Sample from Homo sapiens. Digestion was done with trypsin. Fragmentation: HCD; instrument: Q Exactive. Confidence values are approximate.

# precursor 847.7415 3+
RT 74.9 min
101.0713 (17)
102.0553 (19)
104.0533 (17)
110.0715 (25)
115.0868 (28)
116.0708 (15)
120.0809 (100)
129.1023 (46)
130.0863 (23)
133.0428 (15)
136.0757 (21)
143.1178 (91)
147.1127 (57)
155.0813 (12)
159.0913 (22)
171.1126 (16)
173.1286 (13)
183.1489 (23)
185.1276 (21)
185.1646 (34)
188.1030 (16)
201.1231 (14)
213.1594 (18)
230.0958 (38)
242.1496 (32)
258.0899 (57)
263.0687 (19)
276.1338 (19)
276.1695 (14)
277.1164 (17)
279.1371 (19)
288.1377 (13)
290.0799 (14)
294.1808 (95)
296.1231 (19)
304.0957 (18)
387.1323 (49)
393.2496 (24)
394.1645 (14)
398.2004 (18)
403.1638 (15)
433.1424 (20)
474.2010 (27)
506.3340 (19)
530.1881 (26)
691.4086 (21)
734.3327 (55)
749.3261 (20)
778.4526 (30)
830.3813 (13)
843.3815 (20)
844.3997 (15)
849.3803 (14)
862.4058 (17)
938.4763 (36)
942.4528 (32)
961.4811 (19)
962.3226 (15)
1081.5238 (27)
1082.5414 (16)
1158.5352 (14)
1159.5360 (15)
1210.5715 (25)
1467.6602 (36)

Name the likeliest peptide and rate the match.
VADGMVFGALLPC(+57.02)EE(+14.02)C(+57.02)SGQLVFK (confidence 85%); else VADGMVFGALLPC(+57.02)E(+14.02)EC(+57.02)SGQLVFK (confidence 5%)
Too few site-determining ions to place the modification firmly.

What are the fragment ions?
immonium Q = 101.07; immonium E = 102.06; immonium M = 104.05; immonium F = 120.08; y1-H2O = 129.10; y1-NH3 = 130.09; immonium C(cam) = 133.04; a2 = 143.12; y1 = 147.11; b2 = 171.11; internal-AL = 185.13; internal-LV-CO = 185.16; internal-LV = 213.16; internal-PC(+57.02)-CO = 230.10; internal-QL = 242.15; internal-PC(+57.02) = 258.09; internal-FGA = 276.13; y2-H2O = 276.17; internal-GMV = 288.14; internal-C(+57.02)E = 290.08; y2 = 294.18; internal-E(+14.02)C(+57.02) = 304.10; internal-PC(+57.02)E = 387.13; y3 = 393.25; internal-DGMV = 403.16; b5 = 474.20; y4 = 506.33; internal-PC(+57.02)EE(+14.02) = 530.19; y6 = 691.41; y12++ = 734.33; y7 = 778.45; b9-H2O = 830.38; y8 = 938.48; b10 = 961.48; y9 = 1081.52; y10 = 1210.57; y12 = 1467.66

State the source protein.
Poly [ADP-ribose] polymerase 1 (PARP1, P09874), residues 283 to 305.